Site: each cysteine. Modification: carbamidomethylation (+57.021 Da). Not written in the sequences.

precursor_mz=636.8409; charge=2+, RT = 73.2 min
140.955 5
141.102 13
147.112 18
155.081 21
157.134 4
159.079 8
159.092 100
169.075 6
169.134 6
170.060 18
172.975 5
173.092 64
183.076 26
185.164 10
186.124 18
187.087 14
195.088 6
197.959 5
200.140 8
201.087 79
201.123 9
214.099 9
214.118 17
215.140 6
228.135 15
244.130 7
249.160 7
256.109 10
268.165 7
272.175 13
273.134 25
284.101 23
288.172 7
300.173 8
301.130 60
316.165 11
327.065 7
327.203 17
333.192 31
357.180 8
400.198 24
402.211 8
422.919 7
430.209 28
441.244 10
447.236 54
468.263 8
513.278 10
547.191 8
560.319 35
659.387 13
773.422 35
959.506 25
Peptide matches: {"EAIWNVINWK": 0.99}
Modified residues: none
Formula: C61H89N15O15
Error: +0.8 ppm
Explained intensity: 75%
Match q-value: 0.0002
Protein: Superoxide dismutase (MMYC01_204721, A0A175W7X9)
Taxon: Madurella mycetomatis
Observed mass: 1271.667 Da
Stretches of unproven order: E1-A2
Fragment matches:
| m/z | ion |
|---|---|
| 147.11 | y1 |
| 159.09 | immonium W |
| 173.09 | a2 |
| 183.08 | b2-18 |
| 186.12 | internal NV-28 |
| 200.14 | internal IN-28 |
| 201.09 | b2 |
| 214.12 | internal NV |
| 228.14 | internal IN |
| 272.18 | internal IW-28 |
| 273.13 | internal WN-28 |
| 300.17 | internal IW |
| 301.13 | internal WN |
| 316.17 | y2-17 |
| 327.20 | internal NVI |
| 333.19 | y2 |
| 400.20 | internal WNV |
| 430.21 | y3-17 |
| 441.24 | internal NVIN |
| 447.24 | y3 |
| 513.28 | internal IWNV |
| 560.32 | y4 |
| 659.39 | y5 |
| 773.42 | y6 |
| 959.51 | y7 |

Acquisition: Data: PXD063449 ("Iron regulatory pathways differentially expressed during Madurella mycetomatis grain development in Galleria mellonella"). Taxonomy: Madurella mycetomatis. The sample: strain: MM55; material: mycelia; treatment: iron limitation; time: 7 days; medium: iron-deplete yeast nitrogen base with glucose and glutamine, pH 6.5; extract: SDS lysate, FASP tryptic digest. Enzymatic digestion was performed using trypsin. Setup: Q Exactive, HCD.